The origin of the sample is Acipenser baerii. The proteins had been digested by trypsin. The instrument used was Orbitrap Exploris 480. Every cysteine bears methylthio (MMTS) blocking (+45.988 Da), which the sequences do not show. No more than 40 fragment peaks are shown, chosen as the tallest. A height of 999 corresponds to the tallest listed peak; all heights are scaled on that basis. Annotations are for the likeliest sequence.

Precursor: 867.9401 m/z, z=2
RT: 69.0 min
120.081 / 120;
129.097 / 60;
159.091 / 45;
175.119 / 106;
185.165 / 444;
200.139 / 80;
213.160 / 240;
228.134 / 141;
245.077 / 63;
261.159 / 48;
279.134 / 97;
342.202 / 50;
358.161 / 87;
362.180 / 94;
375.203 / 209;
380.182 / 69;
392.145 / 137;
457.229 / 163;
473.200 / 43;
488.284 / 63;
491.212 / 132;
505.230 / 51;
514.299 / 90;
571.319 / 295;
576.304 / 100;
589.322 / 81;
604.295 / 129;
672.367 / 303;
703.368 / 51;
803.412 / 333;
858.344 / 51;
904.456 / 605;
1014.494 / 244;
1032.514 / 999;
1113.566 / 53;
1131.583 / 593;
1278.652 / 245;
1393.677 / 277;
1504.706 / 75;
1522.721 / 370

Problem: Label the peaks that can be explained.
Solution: 175.12 y(1), 514.30 y(4), 571.32 y(5), 672.37 y(6), 803.41 y(7), 904.46 y(8), 1032.51 y(9), 1131.58 y(10), 1278.65 y(11), 1393.68 y(12), 1522.72 y(13), 213.16 b(2), 342.20 b(3), 457.23 b(4), 604.30 b(5), 703.37 b(6), 1113.57 y(10)-H2O, 1504.71 y(13)-H2O, 185.17 a(2), 576.30 a(5), 200.14 internal VQ-CO, 228.13 internal VQ, 245.08 internal ED, 358.16 internal IED, 375.20 internal FVQ, 392.15 internal EDF, 491.21 internal EDFV, 505.23 internal IEDF, 120.08 immonium F

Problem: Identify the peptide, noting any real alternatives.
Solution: VIEDFVQTMTGPLER
Confidence: 99%

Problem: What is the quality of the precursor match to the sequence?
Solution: The m/z calculates to 867.9402, so the error is -0.1 ppm.

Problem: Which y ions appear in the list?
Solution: y1, y4, y5, y6, y7, y8, y9, y10, y11, y12 and y13.

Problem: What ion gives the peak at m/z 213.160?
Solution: The ion at m/z 213.160 is b(2), corresponding to the first 2 residues (VI), charge 1+.